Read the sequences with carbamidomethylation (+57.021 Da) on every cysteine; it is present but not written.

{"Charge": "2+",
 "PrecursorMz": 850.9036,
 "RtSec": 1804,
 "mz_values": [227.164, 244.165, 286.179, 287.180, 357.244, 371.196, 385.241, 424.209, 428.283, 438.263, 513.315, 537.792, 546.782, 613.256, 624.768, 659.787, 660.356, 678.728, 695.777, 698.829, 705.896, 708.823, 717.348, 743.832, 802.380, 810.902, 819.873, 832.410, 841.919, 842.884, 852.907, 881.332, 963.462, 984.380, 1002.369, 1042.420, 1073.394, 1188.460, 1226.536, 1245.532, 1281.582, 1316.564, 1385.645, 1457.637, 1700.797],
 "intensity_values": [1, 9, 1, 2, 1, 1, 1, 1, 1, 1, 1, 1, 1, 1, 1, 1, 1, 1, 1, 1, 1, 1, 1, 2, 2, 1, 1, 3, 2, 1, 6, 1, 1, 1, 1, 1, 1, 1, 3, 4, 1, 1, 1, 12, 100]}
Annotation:
mz,ion
244.165,y2 +PK
1245.532,y11
1316.564,y12 +A
743.832,y14^2 +AV
286.179,b3 +TLA
385.241,b4 +V
717.348,b7 +ATC
1457.637,b14
438.263,b5-H2O
1700.797,p
Top candidate: TLAVATCAACTVTDPK and a sodium ion in place of a proton (+21.982 Da), position not fixed by the fragments, 0.40
Precursor neutral mass: 1699.793 Da

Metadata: This one is from Caulobacter vibrioides NA1000. The sample: strain: NA1000; medium: PYE. Proteins were proteolysed with trypsin. The peptides were measured on timsTOF Pro.